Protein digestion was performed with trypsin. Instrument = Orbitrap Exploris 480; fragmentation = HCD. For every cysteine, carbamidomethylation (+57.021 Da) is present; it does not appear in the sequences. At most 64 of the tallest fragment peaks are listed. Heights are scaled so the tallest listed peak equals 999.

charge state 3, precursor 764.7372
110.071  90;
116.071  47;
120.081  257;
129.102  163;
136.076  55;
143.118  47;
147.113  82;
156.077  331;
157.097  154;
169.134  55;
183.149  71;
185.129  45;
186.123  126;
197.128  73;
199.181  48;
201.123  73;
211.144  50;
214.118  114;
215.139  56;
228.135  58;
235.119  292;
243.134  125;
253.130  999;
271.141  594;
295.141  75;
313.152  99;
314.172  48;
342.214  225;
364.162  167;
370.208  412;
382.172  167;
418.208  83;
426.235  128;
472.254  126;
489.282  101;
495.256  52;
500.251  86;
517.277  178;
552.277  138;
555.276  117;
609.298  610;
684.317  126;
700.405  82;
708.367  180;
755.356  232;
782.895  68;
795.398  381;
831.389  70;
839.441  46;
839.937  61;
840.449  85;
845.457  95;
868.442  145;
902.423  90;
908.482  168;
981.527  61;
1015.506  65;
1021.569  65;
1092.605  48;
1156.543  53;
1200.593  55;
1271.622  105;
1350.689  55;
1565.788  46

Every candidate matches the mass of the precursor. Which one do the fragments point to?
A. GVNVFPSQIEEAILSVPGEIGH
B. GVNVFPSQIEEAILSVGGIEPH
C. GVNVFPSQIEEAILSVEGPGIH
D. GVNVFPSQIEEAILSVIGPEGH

Option B. b and y ion matches: 15 for A, 19 for B, 15 for C and 15 for D.

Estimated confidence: 0.99
Fragment ions: 110.071 = Imm-H; 120.081 = Imm-F; 129.102 = a(2); 156.077 = y(1); 157.097 = b(2); 185.129 = int AI; 186.123 = int VN-CO; 201.123 = int LS; 214.118 = int VN; 215.139 = int IE-CO; 228.135 = int GGI; 235.119 = y(2)-H2O; 243.134 = int IE; 253.130 = y(2); 271.141 = b(3); 295.141 = int PSQ-H2O; 313.152 = int PSQ; 314.172 = int EAI; 342.214 = a(4); 364.162 = y(3)-H2O; 370.208 = b(4); 382.172 = y(3); 426.235 = int PSQI; 489.282 = a(5); 495.256 = y(4); 500.251 = b(5)-NH3; 517.277 = b(5); 552.277 = y(5); 555.276 = int PSQIE; 609.298 = y(6); 684.317 = int PSQIEE; 708.367 = y(7); 795.398 = y(8); 839.937 = y(16) 2+; 908.482 = y(9); 1021.569 = y(10); 1092.605 = y(11); 1200.593 = b(11); 1271.622 = b(12); 1350.689 = y(13)